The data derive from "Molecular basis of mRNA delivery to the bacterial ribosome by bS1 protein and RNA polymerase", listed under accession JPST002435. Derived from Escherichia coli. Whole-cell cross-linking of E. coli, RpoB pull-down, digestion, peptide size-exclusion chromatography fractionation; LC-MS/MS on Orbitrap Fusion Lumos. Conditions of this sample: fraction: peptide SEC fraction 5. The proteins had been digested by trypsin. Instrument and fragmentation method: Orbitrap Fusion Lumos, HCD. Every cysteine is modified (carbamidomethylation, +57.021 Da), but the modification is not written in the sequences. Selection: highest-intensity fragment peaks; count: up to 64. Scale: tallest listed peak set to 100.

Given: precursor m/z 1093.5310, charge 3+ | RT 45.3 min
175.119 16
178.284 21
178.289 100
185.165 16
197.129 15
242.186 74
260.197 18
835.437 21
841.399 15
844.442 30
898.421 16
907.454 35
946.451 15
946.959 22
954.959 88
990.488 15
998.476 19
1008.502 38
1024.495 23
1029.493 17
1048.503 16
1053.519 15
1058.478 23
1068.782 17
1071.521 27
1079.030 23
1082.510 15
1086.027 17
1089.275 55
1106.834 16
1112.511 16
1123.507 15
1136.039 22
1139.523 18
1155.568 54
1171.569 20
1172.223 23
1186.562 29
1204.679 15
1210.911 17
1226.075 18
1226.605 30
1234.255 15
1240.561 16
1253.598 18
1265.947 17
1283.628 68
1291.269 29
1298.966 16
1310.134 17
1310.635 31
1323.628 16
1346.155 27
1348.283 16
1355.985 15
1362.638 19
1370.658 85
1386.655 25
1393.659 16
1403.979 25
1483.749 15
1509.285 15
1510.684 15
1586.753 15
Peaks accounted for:
y2-H2O: 242.186
y2: 260.197
b16^2: 841.399
b17^2: 898.421
y9: 907.454
b18-NH3^2: 946.451
b18-NH3^2+i: 946.959
b18^2: 954.959
y10-H2O: 990.488
b19^2: 998.476
y10: 1008.502
b11-CH4SO: 1048.503
b11: 1112.511
b22^2: 1136.039
y11: 1155.568
b23^2: 1186.562
y12: 1226.605
b12: 1240.561
y13: 1283.628
y14: 1370.658
y15: 1483.749
Candidate sequences: {"EAEGSHIM[Oxidation]LGAQNVDLNLSGAFTGETSAAMLK": 0.90}
Modifications: oxidation on M8
Chemical formula: C138H224N38O50S2
Matched intensity: 43%
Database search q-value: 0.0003
Observed mass: 3277.571 Da
Residues the ladder does not order: E1-A11, N13-L16, G24-M30, L31-K32